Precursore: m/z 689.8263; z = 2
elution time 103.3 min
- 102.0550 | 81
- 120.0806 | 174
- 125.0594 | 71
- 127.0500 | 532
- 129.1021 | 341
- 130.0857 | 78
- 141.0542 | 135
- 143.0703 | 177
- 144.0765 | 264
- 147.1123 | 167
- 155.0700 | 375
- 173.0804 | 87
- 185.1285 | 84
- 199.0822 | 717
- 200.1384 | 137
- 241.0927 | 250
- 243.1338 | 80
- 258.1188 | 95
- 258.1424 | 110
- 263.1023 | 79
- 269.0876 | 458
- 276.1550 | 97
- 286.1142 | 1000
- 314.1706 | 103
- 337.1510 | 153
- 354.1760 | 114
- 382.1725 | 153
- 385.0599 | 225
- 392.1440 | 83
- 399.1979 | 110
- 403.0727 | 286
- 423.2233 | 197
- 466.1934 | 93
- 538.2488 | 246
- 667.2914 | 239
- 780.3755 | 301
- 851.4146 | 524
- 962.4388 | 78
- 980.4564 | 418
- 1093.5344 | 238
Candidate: [Carbamidomethyl]-NNLEALEDFEK
Probability: 50%
Fragment matches: 102.0550 is Imm-E; 120.0806 is Imm-F; 129.1021 is y1-H2O; 130.0857 is y1-NH3; 144.0765 is a1; 147.1123 is y1; 185.1285 is int AL; 243.1338 is int LE; 258.1188 is a2; 258.1424 is y2-H2O; 263.1023 is int DF; 269.0876 is b2-NH3; 276.1550 is y2; 286.1142 is b2; 314.1706 is int LEA; 382.1725 is b3-NH3; 392.1440 is int EDF; 399.1979 is b3; 423.2233 is y3; 538.2488 is y4; 667.2914 is y5; 780.3755 is y6; 851.4146 is y7; 962.4388 is y8-H2O; 980.4564 is y8; 1093.5344 is y9

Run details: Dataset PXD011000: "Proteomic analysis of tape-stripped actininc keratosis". Sample source (organism): Homo sapiens. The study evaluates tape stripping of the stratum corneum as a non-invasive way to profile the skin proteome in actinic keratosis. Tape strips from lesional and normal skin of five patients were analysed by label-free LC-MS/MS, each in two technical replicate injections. Experimental condition: material: tape-stripped skin stratum corneum; clinical group: normal skin. The enzyme used for digestion was trypsin. Fragmentation: HCD; instrument: Q Exactive.